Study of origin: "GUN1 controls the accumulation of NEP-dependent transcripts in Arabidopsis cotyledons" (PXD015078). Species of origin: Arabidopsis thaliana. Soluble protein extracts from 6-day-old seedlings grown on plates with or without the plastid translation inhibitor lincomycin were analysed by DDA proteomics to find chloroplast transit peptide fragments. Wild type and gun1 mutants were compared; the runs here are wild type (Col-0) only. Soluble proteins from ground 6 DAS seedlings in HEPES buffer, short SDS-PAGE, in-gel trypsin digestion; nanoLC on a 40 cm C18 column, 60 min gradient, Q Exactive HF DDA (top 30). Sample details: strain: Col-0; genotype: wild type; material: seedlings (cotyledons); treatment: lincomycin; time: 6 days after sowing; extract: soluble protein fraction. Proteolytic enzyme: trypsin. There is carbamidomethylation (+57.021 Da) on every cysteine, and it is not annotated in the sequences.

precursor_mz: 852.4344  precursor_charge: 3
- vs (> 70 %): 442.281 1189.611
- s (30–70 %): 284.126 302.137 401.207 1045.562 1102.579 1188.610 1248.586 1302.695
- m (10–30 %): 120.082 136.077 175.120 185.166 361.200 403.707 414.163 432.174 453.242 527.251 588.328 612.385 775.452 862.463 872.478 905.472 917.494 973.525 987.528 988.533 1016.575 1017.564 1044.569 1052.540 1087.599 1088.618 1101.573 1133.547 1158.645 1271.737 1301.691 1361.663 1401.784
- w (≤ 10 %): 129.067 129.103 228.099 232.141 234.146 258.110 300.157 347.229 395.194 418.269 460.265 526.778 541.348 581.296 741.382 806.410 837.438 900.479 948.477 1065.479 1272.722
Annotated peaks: 175.120 is y1+, 361.200 is y2+, 460.265 is y3+, 588.328 is y4+, 872.478 is y7+, 973.525 is y8+, 1133.547 is y9+, 1248.586 is y10+, 1361.663 is y11+, 948.477 is b9+, 120.082 is imm F
Likeliest peptide: AAPPKEEPQVFIDCTGNLQVWR [90%]
Modified residues: only the fixed ones
Elemental formula: C114H175N31O34S
Error: +6.9 ppm
Share of listed intensity explained: 15%